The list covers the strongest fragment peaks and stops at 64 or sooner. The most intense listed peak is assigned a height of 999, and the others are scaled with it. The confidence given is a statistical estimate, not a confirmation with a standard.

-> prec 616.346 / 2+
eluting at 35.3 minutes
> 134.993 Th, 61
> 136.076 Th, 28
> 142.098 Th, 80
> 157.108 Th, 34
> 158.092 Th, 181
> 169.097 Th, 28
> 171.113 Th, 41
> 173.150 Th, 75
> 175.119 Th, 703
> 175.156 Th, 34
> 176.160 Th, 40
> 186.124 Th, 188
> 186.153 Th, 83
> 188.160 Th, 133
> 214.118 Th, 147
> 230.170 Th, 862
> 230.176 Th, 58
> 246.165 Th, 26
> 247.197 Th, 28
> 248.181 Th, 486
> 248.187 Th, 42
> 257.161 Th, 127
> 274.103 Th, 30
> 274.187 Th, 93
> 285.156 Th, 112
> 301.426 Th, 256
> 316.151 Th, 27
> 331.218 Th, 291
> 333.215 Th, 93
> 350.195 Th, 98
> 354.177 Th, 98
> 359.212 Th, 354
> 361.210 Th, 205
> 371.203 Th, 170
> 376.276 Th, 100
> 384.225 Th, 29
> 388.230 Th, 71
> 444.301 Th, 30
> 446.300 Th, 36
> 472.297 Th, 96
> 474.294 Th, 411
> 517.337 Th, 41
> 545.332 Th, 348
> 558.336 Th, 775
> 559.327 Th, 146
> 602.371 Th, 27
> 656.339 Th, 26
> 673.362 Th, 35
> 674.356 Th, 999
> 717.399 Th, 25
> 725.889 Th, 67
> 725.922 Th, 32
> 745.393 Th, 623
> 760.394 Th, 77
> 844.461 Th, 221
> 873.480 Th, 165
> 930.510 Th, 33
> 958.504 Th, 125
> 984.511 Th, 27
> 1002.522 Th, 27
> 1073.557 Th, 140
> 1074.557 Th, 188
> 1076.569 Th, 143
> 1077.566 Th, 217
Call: [+229.1629]-ELSDAVNVR [99%]
Chemical formula: C49[13C]4H91N14[15N]O18
Explained intensity: 65%
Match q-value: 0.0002
Residues whose order the peaks leave open: none
What each peak is: 674.356: b4, 230.170: tag ion, 558.336: y5, 175.119: y1, 745.393: b5, 359.212: b1, 331.218: a1, 844.461: b6, 186.124: internal VN-CO, 158.092: y1-NH3, 371.203: y3-NH3, 873.480: y8, 214.118: internal VN, 559.327: b3, 257.161: y2-NH3, 958.504: b7, 285.156: internal AVN, 472.297: b2, 274.187: y2, 760.394: y7, 388.230: y3, 171.113: internal AV, 673.362: y6, 157.108: y1-H2O, 930.510: a7, 444.301: a2, 274.103: internal SDA, 384.225: internal AVNV, 316.151: internal LSD, 656.339: b4-H2O, 717.399: a5

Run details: Sample organism: Mus musculus. Sample details: run type: fraction series; material: hippocampus; time: 12 months of age; extract: RIPA-insoluble fraction (8 M urea, 2% SDS); tmt mix: wild type and N40K transgenic; fraction: 30. The proteins were cleaved with trypsin. Note that the data were acquired on Q Exactive HF with HCD fragmentation.